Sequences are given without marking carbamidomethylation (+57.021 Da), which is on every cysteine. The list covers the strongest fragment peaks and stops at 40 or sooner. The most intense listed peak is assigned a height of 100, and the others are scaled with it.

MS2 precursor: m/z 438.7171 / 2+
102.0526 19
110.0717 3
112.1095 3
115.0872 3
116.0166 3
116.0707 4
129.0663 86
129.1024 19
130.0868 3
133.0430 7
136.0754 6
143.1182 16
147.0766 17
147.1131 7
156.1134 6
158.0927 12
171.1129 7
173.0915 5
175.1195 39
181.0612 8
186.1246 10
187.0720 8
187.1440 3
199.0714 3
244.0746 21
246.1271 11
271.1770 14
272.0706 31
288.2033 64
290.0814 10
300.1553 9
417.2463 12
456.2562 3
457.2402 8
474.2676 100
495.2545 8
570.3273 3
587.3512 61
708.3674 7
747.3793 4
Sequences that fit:
  ECIGELR - 0.99
Error: +2.9 ppm
Matched intensity: 62%
Ions assigned:
102.0526 19 ?
110.0717 3 ?
112.1095 3 ?
115.0872 3 ?
116.0166 3 ?
116.0707 4 ?
129.0663 86 ?
129.1024 19 ?
130.0868 3 ?
133.0430 7 imm. C(cam)
136.0754 6 ?
143.1182 16 int. IG-CO
147.0766 17 ?
147.1131 7 ?
156.1134 6 ?
158.0927 12 y1-NH3
171.1129 7 int. IG
173.0915 5 ?
175.1195 39 y1
181.0612 8 ?
186.1246 10 ?
187.0720 8 int. GE
187.1440 3 ?
199.0714 3 ?
244.0746 21 ?
246.1271 11 ?
271.1770 14 y2-NH3
272.0706 31 b2-H2O
288.2033 64 y2
290.0814 10 b2
300.1553 9 int. IGE
417.2463 12 y3
456.2562 3 y4-H2O
457.2402 8 y4-NH3
474.2676 100 y4
495.2545 8 ?
570.3273 3 y5-NH3
587.3512 61 y5
708.3674 7 ?
747.3793 4 y6

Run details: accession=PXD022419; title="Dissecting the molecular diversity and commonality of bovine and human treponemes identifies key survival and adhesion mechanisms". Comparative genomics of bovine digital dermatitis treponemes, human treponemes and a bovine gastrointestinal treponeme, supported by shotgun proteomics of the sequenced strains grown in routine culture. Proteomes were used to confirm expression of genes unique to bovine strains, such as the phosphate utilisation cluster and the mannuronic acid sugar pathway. Recorded for this sample: organism: Treponema pedis; material: cell pellet. Enzyme used for proteolysis: trypsin. Analysis was carried out on Q Exactive.